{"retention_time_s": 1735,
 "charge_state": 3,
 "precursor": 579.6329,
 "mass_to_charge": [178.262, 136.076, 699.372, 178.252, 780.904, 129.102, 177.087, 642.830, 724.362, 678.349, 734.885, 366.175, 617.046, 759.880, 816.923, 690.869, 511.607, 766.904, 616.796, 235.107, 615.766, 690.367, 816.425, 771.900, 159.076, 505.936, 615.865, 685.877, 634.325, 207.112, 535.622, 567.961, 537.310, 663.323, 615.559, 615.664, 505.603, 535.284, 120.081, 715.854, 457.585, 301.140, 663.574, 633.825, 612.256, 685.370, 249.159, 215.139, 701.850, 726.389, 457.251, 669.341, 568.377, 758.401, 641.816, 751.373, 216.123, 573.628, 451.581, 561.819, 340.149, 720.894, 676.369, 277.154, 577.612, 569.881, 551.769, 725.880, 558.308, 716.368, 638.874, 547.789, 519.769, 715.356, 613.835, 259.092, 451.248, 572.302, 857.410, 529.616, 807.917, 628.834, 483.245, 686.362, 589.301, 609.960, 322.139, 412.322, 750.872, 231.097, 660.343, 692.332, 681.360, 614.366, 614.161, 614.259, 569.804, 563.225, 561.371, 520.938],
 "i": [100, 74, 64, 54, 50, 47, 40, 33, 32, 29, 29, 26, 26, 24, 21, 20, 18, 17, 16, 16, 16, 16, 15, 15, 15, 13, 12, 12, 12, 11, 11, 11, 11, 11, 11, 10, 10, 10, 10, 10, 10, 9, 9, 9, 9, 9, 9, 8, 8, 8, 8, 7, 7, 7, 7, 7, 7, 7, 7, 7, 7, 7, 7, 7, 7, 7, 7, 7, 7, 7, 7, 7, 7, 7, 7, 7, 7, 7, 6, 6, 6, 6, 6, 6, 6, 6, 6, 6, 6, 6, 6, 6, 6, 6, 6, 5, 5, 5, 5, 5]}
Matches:
1. EEAKRAGDKAVEIYAS: fairly confident, 90%
PTMs: none | Formula: C74H121N21O27 | Calculated monoisotopic mass: 1735.8741 Da | Explained intensity: 31% | From protein: Laminin subunit gamma-1 (LAMC1, P11047) | Residues whose order the peaks leave open: A3-D8, K9-E12
Annotated peaks:
mz,ion
136.076,immonium Y
159.076,y2-H2O
177.087,y2
231.097,a2
259.092,b2
322.139,y3-H2O
340.149,y3
519.769,b10-H2O++
573.628,precursor-H2O+++
633.825,b12-H2O++
634.325,b12-H2O++ M+1
642.830,b12++
690.367,b13-H2O++
690.869,b13-H2O++ M+1
699.372,b13++
771.900,b14-H2O++
780.904,b14++
807.917,b15-NH3++
816.425,b15++
816.923,b15++ M+1
857.410,b8

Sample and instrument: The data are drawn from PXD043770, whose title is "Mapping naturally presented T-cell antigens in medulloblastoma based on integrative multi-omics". The specimen is from Homo sapiens. Experimental condition: material: brain tumor tissue; clinical group: medulloblastoma; extract: HLA class II immunoprecipitation (Tü39 and L243). The peptides were not produced by a protease digestion step. MS2 spectra: HCD, acquired on Orbitrap Fusion Lumos.